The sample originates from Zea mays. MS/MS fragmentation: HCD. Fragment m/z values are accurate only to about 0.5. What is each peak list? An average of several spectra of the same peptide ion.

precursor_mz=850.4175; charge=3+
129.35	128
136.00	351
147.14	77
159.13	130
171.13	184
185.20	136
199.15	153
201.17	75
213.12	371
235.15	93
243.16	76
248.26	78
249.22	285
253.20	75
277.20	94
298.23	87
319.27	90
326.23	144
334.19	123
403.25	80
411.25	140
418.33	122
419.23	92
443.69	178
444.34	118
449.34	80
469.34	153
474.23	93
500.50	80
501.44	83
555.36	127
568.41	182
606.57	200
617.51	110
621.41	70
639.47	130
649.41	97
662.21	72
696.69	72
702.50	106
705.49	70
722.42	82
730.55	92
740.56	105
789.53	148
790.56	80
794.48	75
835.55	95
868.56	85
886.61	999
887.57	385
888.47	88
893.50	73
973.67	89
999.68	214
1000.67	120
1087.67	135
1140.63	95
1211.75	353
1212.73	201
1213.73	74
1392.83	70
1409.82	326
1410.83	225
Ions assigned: 147.14 y_1; 248.26 y_2; 319.27 y_3; 418.33 y_4; 555.36 y_5; 702.50 y_6; 789.53 y_7; 886.61 y_8; 999.68 y_9; 500.50 y_9^2+; 1211.75 y_11; 606.57 y_11^2+; 1409.82 y_13; 705.49 y_13^2+; 277.20 b_2; 334.19 b_3; 449.34 b_4; 649.41 b_6; 835.55 b_7; 1140.63 b_10; 868.56 y_8-H2O; 1392.83 y_13-NH3; 696.69 y_13-H2O^2+; 249.22 a_2; 621.41 a_6; 136.00 imm(Y); 159.13 imm(W); 790.56 y_7 isotope; 887.57 y_8 isotope; 1212.73 y_11 isotope; 1410.83 y_13 isotope
Matches:
1. LYGDTVWM(+15.99)SAPTPDIPSFHVATK 95%
Chemical formula: C117H173N27O35S; Calculated monoisotopic mass: 2548.2308 Da